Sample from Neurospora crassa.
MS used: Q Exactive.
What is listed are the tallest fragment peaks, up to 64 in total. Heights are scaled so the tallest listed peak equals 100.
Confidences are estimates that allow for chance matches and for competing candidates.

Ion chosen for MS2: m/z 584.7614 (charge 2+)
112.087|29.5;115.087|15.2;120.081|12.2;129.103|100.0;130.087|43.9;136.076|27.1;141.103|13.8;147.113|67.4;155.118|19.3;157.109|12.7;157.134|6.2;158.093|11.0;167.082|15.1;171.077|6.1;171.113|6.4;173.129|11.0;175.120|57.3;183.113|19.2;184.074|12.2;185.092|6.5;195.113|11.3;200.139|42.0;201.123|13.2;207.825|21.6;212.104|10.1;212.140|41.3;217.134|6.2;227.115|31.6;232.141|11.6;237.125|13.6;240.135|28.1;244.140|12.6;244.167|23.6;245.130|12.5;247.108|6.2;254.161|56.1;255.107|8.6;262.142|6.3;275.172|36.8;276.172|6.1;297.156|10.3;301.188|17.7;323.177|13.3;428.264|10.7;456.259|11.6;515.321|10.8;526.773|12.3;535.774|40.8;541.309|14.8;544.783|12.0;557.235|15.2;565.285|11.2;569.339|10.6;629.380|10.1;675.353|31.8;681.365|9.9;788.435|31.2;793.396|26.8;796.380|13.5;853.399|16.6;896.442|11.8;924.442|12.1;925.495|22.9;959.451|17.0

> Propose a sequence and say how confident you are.
RPS[Phospho]IGGMDGAK 0.99

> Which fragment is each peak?
y1-H2O 129.103 | y1 147.113 | b2 254.161 | y1-NH3 130.087 | y2-H2O 200.139 | precursor-H3PO4++ 535.774 | y3 275.172 | immonium R-NH3 112.087 | b9-H3PO4 853.399 | b8-H3PO4 796.380 | b3-H3PO4 323.177 | y2-NH3 201.123 | b10-H3PO4 924.442 | b7-H3PO4 681.365 | y3 13C 276.172

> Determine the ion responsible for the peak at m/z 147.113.
You are looking at y1 at m/z 147.113, which corresponds to the last residue (K), charge 1+.